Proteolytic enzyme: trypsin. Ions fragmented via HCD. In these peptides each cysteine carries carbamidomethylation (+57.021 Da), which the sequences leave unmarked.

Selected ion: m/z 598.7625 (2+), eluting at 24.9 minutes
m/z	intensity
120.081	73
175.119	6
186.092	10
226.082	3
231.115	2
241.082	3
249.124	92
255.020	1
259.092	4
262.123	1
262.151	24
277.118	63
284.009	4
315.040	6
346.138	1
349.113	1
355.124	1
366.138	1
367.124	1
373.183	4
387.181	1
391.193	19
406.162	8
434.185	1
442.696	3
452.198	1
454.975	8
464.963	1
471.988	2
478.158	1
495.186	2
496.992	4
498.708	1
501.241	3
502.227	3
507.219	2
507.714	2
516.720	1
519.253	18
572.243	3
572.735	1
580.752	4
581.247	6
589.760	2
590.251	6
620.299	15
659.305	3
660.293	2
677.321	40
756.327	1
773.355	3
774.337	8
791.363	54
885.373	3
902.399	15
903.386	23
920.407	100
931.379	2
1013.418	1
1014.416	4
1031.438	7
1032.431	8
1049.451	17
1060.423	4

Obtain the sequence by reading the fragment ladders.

Precursor m/z 598.7625, charge 2+, neutral mass 1195.510 Da.

y series, reading in from the C-terminus, initial value water plus a proton (19.018):
y1 175.119: +156.101 = R
y2 262.151: +87.032 = S
y3 391.193: +129.042 = E
y4 519.253: +128.060 = Q
y5 620.299: +101.046 = T
y6 677.321: +57.022 = G
y7 791.363: +114.042 = N
y8 920.407: +129.044 = E
y9 1049.451: +129.044 = E
From the end of the y ladder to the whole peptide (MH+): 147.07 = F

b ions, from the N-terminus, starting at a proton (1.007):
b2 277.118: +276.111 = a gap that may be E + F (this step gives no order)
b3 406.162: +129.044 = E

Matched peptide: FEENGTQESR. Calculated mass: 1195.511 Da.

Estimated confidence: 99%
Fragment ions: 920.407 [y(8)], 249.124 [a(2)], 120.081 [immonium F], 277.118 [b(2)], 791.363 [y(7)], 677.321 [y(6)], 262.151 [y(2)], 903.386 [y(8)-17], 391.193 [y(3)], 519.253 [y(4)], 1049.451 [y(9)], 902.399 [y(8)-18], 620.299 [y(5)], 406.162 [b(3)], 1032.431 [y(9)-17], 774.337 [y(7)-17], 1031.438 [y(9)-18], 175.119 [y(1)], 590.251 [p-17^2], 259.092 [int(EE)], 373.183 [y(3)-18], 773.355 [y(7)-18], 241.082 [int(EE-18)], 501.241 [y(4)-18], 502.227 [y(4)-17], 659.305 [y(6)-18], 660.293 [y(6)-17], 589.760 [p-18^2], 516.720 [y(9)-17^2], 452.198 [y(8)-17^2], 387.181 [y(7)-18^2]